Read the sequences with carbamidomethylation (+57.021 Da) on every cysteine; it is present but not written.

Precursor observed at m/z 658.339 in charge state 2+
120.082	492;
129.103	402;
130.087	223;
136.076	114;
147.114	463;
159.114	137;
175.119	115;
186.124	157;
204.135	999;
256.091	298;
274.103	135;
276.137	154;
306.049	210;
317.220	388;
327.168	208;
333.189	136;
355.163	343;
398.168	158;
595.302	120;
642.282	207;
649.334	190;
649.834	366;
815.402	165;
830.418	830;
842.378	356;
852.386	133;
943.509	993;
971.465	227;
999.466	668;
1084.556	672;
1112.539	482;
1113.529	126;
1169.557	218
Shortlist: unassigned
Neutral mass: 1314.663 Da

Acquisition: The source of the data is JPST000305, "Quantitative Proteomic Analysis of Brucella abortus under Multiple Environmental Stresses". Sample origin: Brucella abortus. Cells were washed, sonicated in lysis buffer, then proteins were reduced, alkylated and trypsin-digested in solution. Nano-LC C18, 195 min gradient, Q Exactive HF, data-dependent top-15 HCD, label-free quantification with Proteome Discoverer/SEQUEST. The sample: strain: 104-M; material: cells. Proteolytic enzyme: trypsin.